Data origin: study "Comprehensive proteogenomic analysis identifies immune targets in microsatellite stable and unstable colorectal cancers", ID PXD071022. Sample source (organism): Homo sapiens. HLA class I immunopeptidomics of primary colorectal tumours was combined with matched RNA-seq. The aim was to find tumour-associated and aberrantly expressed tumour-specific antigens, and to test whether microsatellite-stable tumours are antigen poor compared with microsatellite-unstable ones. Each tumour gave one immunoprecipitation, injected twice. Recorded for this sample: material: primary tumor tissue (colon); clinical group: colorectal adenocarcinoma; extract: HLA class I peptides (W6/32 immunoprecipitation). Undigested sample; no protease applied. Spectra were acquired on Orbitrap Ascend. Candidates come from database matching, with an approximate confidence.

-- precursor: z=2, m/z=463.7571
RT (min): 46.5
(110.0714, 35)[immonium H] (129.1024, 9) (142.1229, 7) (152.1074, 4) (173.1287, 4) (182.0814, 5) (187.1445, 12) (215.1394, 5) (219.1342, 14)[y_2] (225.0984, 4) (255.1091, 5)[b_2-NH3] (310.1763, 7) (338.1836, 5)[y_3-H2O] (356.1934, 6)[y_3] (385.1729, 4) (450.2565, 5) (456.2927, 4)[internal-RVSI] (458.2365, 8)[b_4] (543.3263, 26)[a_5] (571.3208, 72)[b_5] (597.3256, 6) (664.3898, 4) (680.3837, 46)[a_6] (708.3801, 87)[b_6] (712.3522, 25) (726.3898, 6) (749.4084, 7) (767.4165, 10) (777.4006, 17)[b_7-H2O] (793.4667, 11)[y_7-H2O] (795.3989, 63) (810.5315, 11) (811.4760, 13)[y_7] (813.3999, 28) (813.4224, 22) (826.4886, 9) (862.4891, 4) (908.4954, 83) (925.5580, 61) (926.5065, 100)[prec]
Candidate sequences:
1) DRVSIHSL (firm, 99%)
PTMs: none | Molecular formula: C39H67N13O13 | Theoretical neutral mass: 925.4981 Da | Matched intensity: 53% | Bonds covered: 4 of 7 | Protein match: Tubulointerstitial nephritis antigen-like (TINAGL1, Q9GZM7) | Position in protein: 240-247 | Taxon: Homo sapiens | Observed mass: 925.500 Da